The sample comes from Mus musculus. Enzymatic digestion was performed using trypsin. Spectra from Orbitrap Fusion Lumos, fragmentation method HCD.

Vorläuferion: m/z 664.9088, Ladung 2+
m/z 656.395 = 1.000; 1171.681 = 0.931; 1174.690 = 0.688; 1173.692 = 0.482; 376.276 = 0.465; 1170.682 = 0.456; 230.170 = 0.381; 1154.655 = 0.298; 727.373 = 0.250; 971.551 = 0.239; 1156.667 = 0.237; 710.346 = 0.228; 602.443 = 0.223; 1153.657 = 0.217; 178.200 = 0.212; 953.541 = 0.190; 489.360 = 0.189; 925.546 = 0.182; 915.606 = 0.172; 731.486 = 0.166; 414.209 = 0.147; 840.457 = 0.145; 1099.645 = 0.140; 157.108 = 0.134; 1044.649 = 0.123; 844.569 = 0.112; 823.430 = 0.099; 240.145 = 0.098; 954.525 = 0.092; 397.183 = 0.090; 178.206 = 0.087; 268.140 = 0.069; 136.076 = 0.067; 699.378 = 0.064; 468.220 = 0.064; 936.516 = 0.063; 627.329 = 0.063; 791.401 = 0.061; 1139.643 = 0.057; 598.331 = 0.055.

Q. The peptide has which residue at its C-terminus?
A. It is lysine (K).

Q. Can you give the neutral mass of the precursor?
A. 1327.803 Da; that is (m/z − 1.00728) times 2.

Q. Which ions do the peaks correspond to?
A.
230.170	tag ion
268.140	b2-NH3
376.276	y1
397.183	b3-NH3
414.209	b3
468.220	b4-NH3
489.360	y2
598.331	b5
602.443	y3
656.395	precursor-NH3 2+
699.378	a6
710.346	b6-NH3
727.373	b6
731.486	y4
823.430	b7-NH3
840.457	b7
844.569	y5
915.606	y6
925.546	a8
936.516	b8-NH3
953.541	b8
1044.649	y7

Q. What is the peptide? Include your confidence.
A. RQEALELIK[+229.1629]
How sure: secure
Close rivals: none close

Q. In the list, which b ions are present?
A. b3, b5, b6, b7 and b8.

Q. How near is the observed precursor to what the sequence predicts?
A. Computed m/z 664.9086, giving +0.3 ppm error.